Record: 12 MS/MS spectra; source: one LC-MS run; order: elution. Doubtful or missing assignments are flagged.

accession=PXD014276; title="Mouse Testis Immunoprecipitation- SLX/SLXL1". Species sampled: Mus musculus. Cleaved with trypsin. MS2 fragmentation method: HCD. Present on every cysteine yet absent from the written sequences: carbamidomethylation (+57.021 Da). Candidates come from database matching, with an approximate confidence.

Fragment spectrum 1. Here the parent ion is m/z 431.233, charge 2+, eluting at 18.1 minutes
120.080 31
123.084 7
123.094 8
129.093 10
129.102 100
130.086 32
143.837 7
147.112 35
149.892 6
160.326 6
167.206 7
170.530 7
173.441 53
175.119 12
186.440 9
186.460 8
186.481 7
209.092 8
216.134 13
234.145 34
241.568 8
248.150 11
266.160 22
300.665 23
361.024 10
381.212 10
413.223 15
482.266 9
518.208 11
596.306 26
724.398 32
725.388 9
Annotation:
| m/z | ion |
|---|---|
| 147.112 | y1+ |
| 234.145 | y2+ |
| 381.212 | y3+ |
| 482.266 | y4+ |
| 596.306 | y5+ |
| 724.398 | y6+ |
| 266.160 | b2+ |
| 129.102 | y1-H2O+ |
| 130.086 | y1-NH3+ |
| 216.134 | y2-H2O+ |
| 248.150 | b2-H2O+ |
| 120.080 | immonium F |
Ranked matches:
1. HKNTFSK | 0.99

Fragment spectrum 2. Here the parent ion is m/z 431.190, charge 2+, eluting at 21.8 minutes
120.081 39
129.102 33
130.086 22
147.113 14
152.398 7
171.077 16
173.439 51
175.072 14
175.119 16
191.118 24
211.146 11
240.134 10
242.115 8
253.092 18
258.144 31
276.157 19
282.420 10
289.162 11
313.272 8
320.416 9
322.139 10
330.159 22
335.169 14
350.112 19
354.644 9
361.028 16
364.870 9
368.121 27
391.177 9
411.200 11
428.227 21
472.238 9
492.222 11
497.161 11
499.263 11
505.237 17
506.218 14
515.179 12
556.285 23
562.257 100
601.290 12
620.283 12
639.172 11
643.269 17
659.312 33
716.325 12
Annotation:
| m/z | ion |
|---|---|
| 175.119 | y1+ |
| 289.162 | y2+ |
| 505.237 | y4+ |
| 562.257 | y5+ |
| 659.312 | y6+ |
| 330.159 | y6++ |
| 175.072 | a2+ |
| 242.115 | int(SPG) |
Ranked matches:
1. DSPGSENR | 0.98

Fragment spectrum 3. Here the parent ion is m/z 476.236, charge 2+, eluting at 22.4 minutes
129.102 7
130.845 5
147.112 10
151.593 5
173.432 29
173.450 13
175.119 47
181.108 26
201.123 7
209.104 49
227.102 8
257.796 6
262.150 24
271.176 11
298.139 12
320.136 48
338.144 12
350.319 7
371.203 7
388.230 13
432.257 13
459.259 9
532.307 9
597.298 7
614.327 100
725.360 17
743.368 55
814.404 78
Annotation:
| m/z | ion |
|---|---|
| 175.119 | y1+ |
| 388.230 | y4+ |
| 614.327 | y6+ |
| 743.368 | y7+ |
| 814.404 | y8+ |
| 209.104 | b2+ |
| 338.144 | b3+ |
| 371.203 | y4-NH3+ |
| 597.298 | y6-NH3+ |
| 725.360 | y7-H2O+ |
| 320.136 | b3-H2O+ |
| 181.108 | a2+ |
| 227.102 | int(EP) |
| 298.139 | int(AEP) |
Ranked matches:
1. HAEPEAAAR | 0.99

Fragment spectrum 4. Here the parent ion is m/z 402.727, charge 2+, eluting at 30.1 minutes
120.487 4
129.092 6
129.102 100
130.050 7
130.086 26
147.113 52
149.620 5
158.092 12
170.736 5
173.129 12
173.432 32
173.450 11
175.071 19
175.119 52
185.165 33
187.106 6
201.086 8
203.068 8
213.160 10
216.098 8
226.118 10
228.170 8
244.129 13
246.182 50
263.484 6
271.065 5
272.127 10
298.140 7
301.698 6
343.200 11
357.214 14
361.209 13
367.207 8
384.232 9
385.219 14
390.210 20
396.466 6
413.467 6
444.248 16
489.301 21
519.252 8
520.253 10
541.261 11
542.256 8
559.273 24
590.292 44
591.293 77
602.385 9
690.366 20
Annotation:
| m/z | ion |
|---|---|
| 147.113 | y1+ |
| 246.182 | y2+ |
| 361.209 | y3+ |
| 489.301 | y4+ |
| 602.385 | y5+ |
| 301.698 | y5++ |
| 203.068 | b2+ |
| 444.248 | b4+ |
| 559.273 | b5+ |
| 129.102 | y1-H2O+ |
| 130.086 | y1-NH3+ |
| 228.170 | y2-H2O+ |
| 343.200 | y3-H2O+ |
| 298.140 | b3-H2O+ |
| 541.261 | b5-H2O+ |
| 175.071 | a2+ |
| 357.214 | int(LKD) |
Ranked matches:
1. DSLKDVK | 0.99

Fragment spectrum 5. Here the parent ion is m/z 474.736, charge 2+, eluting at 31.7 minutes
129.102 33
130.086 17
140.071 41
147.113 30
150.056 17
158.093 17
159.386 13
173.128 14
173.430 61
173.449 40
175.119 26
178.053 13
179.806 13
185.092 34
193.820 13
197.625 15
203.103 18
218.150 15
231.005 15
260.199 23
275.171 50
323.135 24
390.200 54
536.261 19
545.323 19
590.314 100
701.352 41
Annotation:
| m/z | ion |
|---|---|
| 147.113 | y1+ |
| 218.150 | y2+ |
| 275.171 | y3+ |
| 390.200 | y4+ |
| 590.314 | y6+ |
| 129.102 | y1-H2O+ |
| 130.086 | y1-NH3+ |
| 701.352 | y7-NH3+ |
| 203.103 | a2+ |
Ranked matches:
1. ETQSLDGAK | 0.99

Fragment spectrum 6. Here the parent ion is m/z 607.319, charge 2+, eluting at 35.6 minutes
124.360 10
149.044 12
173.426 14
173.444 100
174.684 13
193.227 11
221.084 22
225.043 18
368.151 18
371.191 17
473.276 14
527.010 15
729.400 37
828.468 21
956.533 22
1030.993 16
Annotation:
| m/z | ion |
|---|---|
| 473.276 | y4+ |
| 729.400 | y6+ |
| 828.468 | y7+ |
| 956.533 | y8+ |
| 368.151 | b3-H2O+ |
Ranked matches:
1. EQQVQQQVAR | 0.90

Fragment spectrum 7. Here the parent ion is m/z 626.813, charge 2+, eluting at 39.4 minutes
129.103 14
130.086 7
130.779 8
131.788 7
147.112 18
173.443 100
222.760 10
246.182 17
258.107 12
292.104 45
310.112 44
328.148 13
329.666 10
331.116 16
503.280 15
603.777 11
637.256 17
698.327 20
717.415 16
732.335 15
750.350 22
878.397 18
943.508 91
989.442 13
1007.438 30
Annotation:
| m/z | ion |
|---|---|
| 147.112 | y1+ |
| 246.182 | y2+ |
| 503.280 | y4+ |
| 717.415 | y6+ |
| 943.508 | y8+ |
| 310.112 | b3+ |
| 637.256 | b6+ |
| 878.397 | b8+ |
| 1007.438 | b9+ |
| 129.103 | y1-H2O+ |
| 130.086 | y1-NH3+ |
| 292.104 | b3-H2O+ |
| 732.335 | b7-H2O+ |
| 258.107 | int(QE) |
| 328.148 | int(PET) |
Ranked matches:
1. GDHPETIQEVK | 0.99

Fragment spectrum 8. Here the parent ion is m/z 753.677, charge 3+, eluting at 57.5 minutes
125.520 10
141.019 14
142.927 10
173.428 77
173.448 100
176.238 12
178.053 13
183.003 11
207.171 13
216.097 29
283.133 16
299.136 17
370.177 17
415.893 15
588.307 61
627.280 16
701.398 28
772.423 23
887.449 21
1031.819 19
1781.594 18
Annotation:
| m/z | ion |
|---|---|
| 588.307 | y6+ |
| 701.398 | y7+ |
| 772.423 | y8+ |
| 887.449 | y9+ |
| 216.097 | b2+ |
| 299.136 | b3-H2O+ |
| 370.177 | b4-H2O+ |
Ranked matches:
1. SQTAPEAGNDTGNEDAIGGNVNK | 0.60

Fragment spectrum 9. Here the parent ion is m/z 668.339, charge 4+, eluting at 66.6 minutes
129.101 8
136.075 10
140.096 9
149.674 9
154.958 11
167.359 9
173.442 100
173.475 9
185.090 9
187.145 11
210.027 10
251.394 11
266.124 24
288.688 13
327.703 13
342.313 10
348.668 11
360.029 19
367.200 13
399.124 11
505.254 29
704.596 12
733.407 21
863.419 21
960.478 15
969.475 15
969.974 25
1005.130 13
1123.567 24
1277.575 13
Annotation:
| m/z | ion |
|---|---|
| 863.419 | y7+ |
| 969.475 | y16++ |
| 266.124 | b2+ |
| 733.407 | b6+ |
| 367.200 | b6++ |
| 129.101 | y1-H2O+ |
| 960.478 | y16-H2O++ |
| 136.075 | immonium Y |
| 969.974 | y16++ iso1 |
Ranked matches:
1. HQKPLEPSVQLHSYYYSTHDLK | 0.60

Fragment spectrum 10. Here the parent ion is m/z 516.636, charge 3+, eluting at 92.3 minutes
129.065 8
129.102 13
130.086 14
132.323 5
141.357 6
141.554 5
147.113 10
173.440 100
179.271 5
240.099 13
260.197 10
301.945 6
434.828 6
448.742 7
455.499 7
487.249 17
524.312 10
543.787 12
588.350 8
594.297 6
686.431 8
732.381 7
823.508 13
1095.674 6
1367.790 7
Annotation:
| m/z | ion |
|---|---|
| 147.113 | y1+ |
| 260.197 | y2+ |
| 823.508 | y7+ |
| 129.102 | y1-H2O+ |
| 130.086 | y1-NH3+ |
| 524.312 | y9-NH3++ |
| 588.350 | y10-NH3++ |
| 240.099 | b2-NH3+ |
| 594.297 | b5-H2O+ |
| 487.249 | b8-H2O++ |
| 543.787 | b9-H2O++ |
Ranked matches:
1. QQVQQLHELLALK | 0.90

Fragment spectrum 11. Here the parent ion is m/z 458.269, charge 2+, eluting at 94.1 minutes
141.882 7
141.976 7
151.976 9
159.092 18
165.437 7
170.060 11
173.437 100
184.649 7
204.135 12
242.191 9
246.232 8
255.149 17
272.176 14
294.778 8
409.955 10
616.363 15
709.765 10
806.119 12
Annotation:
| m/z | ion |
|---|---|
| 204.135 | y2+ |
| 616.363 | y6+ |
| 272.176 | a2+ |
| 159.092 | immonium W |
Ranked matches:
1. WLVLAEGK | 0.90

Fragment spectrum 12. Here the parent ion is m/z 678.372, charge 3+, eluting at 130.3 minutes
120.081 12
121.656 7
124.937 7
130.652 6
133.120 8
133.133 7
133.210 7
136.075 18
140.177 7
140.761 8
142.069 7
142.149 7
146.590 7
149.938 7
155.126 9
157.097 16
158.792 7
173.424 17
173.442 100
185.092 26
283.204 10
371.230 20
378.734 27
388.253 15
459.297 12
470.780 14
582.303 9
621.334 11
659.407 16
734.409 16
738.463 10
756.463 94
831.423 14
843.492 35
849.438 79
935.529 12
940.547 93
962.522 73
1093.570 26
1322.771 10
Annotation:
| m/z | ion |
|---|---|
| 388.253 | y3+ |
| 459.297 | y4+ |
| 659.407 | y6+ |
| 756.463 | y7+ |
| 378.734 | y7++ |
| 843.492 | y8+ |
| 940.547 | y9+ |
| 470.780 | y9++ |
| 371.230 | b3+ |
| 621.334 | b5+ |
| 734.409 | b6+ |
| 849.438 | b7+ |
| 962.522 | b8+ |
| 1093.570 | b9+ |
| 738.463 | y7-H2O+ |
| 831.423 | b7-H2O+ |
| 157.097 | int(PS-CO) |
| 185.092 | int(PS) |
| 136.075 | immonium Y |
Ranked matches:
1. KLESYLDLMPSPSLAQLK | 0.99